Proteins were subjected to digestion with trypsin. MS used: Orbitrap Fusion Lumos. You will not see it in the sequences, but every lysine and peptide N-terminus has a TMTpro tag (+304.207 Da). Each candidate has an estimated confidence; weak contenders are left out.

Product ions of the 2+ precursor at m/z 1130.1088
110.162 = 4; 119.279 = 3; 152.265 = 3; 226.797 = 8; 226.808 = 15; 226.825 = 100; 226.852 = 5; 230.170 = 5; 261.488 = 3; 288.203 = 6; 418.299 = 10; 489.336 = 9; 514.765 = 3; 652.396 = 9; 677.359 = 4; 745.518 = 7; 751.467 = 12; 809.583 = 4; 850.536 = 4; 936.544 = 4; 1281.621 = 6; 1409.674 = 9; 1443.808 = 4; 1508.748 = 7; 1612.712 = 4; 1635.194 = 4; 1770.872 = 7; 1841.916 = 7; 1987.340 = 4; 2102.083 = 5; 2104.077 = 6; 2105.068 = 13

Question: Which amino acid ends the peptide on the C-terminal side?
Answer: That is arginine (R).

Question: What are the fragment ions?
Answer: 288.20 = y2+ | 418.30 = b1+ | 489.34 = b2+ | 652.40 = b3+ | 677.36 = y5+ | 751.47 = b4+ | 850.54 = b5+ | 1281.62 = y11+ | 1409.67 = y12+ | 1508.75 = y13+ | 1770.87 = y15+ | 1841.92 = y16+

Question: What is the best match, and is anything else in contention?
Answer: IAYVVQTNGGQFPYELR
Confidence: 99%
Lower-ranked matches: none found

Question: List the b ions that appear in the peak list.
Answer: b1, b2, b3, b4 and b5.

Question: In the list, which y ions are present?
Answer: y2, y5, y11, y12, y13, y15 and y16.

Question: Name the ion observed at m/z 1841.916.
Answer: mz=1841.916; ion=y16+; description=the last 16 residues (AYVVQTNGGQFPYELR), charge 1+

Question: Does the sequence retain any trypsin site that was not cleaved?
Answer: Missed cleavages: none.